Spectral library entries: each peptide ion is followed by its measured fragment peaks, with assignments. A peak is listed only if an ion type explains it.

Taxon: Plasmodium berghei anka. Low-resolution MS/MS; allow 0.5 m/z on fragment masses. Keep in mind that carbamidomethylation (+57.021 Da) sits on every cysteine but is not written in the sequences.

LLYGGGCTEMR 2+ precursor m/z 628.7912
136.1 68 immonium Y
175.1 12 y1
199.2 82 a2
227.1 42 b2
306.2 13 y2
435.2 6 y3
515.8 14 y9++
536.3 11 y4
537.3 4 y4 13C
696.3 9 y5
697.2 3 y5 13C
753.2 11 y6
754.2 4 y6 13C
810.2 32 y7
811.3 11 y7 13C
850.3 4 y8-NH3
867.3 100 y8
868.3 33 y8 13C
1030.3 89 y9
1031.3 39 y9 13C
1143.4 3 y10
Estimated probability: 99%

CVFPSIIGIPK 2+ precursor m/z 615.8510
120.1 7 immonium F
129.1 3 y1-H2O
133.0 6 a1
147.1 3 y1
226.2 4 y2-H2O
232.1 100 a2
244.2 25 y2
260.1 49 b2
357.2 2 y3
379.1 3 a3
407.1 12 b3
408.1 2 b3 13C
412.7 10 y8++
414.3 7 y4
415.2 2 y4 13C
527.3 5 y5
528.3 1 y5 13C
563.3 6 a5
640.5 2 y6
727.4 6 y7
824.5 37 y8
825.4 14 y8 13C
971.5 25 y9
972.6 12 y9 13C
Estimated probability: 99%